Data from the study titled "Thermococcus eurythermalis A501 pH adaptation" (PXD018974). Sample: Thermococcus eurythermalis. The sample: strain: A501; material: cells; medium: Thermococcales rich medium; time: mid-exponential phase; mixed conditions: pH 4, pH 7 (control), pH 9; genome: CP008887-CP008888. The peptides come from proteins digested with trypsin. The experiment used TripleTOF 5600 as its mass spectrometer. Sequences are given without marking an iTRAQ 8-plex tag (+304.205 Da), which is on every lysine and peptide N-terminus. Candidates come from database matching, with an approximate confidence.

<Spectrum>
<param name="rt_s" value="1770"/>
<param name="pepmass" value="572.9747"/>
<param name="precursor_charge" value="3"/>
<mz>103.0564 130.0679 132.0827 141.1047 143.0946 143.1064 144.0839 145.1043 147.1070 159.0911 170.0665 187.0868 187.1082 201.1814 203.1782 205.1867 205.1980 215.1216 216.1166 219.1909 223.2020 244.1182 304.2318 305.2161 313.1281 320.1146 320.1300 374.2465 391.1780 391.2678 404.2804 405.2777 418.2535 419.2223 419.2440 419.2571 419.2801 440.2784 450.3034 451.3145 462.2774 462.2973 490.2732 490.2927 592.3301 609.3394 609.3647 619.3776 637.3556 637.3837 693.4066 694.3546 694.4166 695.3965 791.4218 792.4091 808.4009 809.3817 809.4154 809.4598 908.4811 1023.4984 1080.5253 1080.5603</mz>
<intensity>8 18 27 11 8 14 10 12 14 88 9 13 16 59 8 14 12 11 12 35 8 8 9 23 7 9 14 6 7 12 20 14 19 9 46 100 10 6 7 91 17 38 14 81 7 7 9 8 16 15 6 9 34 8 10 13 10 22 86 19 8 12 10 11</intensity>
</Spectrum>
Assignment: NAFGDVDGWK
Confidence: 0.99
Bond coverage: 8 of 9 | Neutral mass: 1715.902 Da
Assigned peaks:
159.0911: imm W
305.2161: whole tag
391.2678: a1
419.2571: b1
451.3145: y1
462.2973: a2
490.2927: b2
609.3647: a3
619.3776: y2-H2O
637.3556: b3
637.3837: y2
694.4166: y3
791.4218: b5-H2O
809.4154: b5
809.4598: y4
908.4811: b6
1023.4984: b7
1080.5253: b8
1080.5603: y7